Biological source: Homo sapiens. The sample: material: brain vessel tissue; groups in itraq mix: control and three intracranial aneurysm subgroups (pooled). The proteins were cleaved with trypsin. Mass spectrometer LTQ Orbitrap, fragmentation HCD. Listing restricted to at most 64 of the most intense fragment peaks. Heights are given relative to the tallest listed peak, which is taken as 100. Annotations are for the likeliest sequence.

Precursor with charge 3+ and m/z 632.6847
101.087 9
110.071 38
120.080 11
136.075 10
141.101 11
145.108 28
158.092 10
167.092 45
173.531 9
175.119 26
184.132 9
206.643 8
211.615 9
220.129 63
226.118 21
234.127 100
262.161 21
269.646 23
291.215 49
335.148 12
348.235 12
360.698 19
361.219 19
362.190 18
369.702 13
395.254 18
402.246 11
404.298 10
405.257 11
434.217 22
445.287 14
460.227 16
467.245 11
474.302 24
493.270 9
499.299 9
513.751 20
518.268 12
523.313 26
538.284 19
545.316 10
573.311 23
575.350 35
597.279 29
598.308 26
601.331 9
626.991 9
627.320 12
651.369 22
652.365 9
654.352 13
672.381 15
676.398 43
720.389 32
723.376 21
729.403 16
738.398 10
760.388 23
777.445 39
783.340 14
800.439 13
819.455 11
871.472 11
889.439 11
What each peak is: 234.13: b2^2+; 676.40: y6; 777.45: y7; 110.07: immonium H; 575.35: y5; 720.39: b5-H2O; 145.11: intact tag; 175.12: y1; 474.30: y4; 269.65: b3^2+; 651.37: b4; 361.22: y3; 360.70: b5-H2O^2+; 538.28: b3; 369.70: b5^2+; 467.25: b2; 819.46: b6-H2O; 158.09: y1-NH3; 738.40: b5; 493.27: y9-NH3^2+
Leading candidate: [+144.1021]-QH[+57.0215]ALSVGPQTTTLSVR, fair, 75%
Observed mass: 1895.032 Da